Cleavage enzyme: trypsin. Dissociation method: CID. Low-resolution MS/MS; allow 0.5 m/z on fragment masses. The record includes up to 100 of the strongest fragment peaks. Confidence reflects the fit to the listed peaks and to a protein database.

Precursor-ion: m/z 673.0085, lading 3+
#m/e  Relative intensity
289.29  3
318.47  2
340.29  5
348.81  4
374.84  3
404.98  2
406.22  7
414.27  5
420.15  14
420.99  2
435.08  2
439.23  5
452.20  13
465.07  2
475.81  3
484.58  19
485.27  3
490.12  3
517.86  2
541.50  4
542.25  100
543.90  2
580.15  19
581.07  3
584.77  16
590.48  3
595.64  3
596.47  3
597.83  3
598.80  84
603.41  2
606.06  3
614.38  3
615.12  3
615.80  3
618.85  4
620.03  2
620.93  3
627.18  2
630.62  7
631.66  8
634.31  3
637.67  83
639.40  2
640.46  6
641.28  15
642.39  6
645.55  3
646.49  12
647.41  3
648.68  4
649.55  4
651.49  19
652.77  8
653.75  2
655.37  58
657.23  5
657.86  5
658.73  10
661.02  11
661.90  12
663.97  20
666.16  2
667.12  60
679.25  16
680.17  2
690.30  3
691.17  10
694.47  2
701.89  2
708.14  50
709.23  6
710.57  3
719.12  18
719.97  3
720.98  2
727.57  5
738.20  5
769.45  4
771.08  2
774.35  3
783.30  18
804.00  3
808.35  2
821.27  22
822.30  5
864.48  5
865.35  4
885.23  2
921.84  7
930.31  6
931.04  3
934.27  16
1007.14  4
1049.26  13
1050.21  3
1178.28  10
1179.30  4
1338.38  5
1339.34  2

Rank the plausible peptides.
[+229.1629]-ALQHC[+57.0215]EDLIQQYNR [confident, 99%]

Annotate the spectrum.
b2 (414.27), b5(2+) (420.15), y3 (452.20), b6(2+) (484.58), b3 or b7(2+) (542.25), y4 (580.15), y4 isotope (581.07), b8(2+) (598.80), b9-18(2+) (646.49), b9(2+) (655.37), prec-18(3+) (667.12), b4 (679.25), b4 isotope (680.17), y5-17 (691.17), y5 (708.14), y5 isotope (709.23), b10(2+) (719.12), y11(2+) (738.20), b11(2+) (783.30), y6 (821.27), b13(2+) (921.84), y7 (934.27), y8 (1049.26), y8 isotope (1050.21), y9 (1178.28), y9 isotope (1179.30), y10 (1338.38), y10 isotope (1339.34)